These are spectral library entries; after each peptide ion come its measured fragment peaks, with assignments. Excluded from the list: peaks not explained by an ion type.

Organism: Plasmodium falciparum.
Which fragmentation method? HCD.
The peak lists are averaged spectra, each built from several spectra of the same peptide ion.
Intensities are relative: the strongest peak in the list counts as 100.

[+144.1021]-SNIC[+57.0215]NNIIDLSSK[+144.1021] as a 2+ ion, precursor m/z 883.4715
145.1085	38	tag ion
204.1458	9	a1
232.1408	19	b1
275.0811	7	internal C[+57.0215]N
291.2148	82	y1
318.1892	7	a2
346.1844	69	b2
378.2470	61	y2
389.1239	11	internal C[+57.0215]NN
431.2736	65	a3
459.2687	62	b3
465.2791	77	y3
502.2080	9	internal NIC[+57.0215]N
560.3524	8	y4-H2O
578.3634	100	y4
591.3040	12	a4
619.2993	19	b4
693.3905	58	y5
733.3419	21	b5
806.4748	44	y6
819.3891	6	a6
830.3598	8	b6-NH3
847.3858	46	b6
874.4641	7	p-H2O^2
874.9591	18	p-NH3^2
919.5589	13	y7
960.4690	22	b7
1033.6006	14	y8
1147.6462	11	y9
1148.6467	11	y9 13C
1188.5802	10	b9
1307.6746	14	y10
Confidence: 99%

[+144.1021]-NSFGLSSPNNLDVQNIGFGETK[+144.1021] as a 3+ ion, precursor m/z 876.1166
145.1083	33	tag ion
200.1398	14	internal NL-CO
212.1032	21	internal PN
228.1345	20	internal NL
229.0933	9	internal NN
243.1092	14	internal QN
259.1527	13	b1
291.2152	100	y1
326.1464	18	internal PNN
346.1853	9	b2
392.2632	58	y2
465.2576	11	a3
493.2534	14	b3
550.2750	50	b4
554.2572	17	internal PNNLD
578.3280	48	y4
635.3661	21	a5
663.3615	46	b5
725.3967	18	y5
732.3818	22	b6-H2O
750.3907	20	b6
782.4184	80	y6
819.4141	26	b7-H2O
837.4251	18	b7
895.5054	15	y7
1009.5482	13	y8
Confidence: 99%